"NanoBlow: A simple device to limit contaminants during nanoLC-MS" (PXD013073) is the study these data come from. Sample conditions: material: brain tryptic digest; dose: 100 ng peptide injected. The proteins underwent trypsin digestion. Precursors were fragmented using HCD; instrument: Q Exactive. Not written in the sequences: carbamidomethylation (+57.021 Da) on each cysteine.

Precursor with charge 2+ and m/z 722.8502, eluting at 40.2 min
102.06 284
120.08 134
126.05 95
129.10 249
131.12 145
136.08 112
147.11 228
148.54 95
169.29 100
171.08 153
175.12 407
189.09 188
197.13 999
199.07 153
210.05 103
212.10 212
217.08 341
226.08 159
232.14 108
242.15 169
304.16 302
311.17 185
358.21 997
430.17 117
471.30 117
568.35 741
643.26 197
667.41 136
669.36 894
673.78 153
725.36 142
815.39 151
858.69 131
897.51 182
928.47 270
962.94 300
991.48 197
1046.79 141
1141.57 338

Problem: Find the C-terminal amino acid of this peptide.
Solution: Lysine, symbol K.

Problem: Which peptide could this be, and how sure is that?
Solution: ESSEDTEVPLPNK - 0.99

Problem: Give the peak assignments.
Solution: a_1 102.06 | y_1-H2O 129.10 | y_1 147.11 | a_2 189.09 | b_2-H2O 199.07 | b_2 217.08 | y_3 358.21 | y_4 471.30 | y_5 568.35 | y_6 667.41 | y_8 897.51 | y_10 1141.57

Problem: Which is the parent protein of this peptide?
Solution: Protein SON (Son, Q9QX47), residues 1726 to 1738.

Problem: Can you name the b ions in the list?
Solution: b2.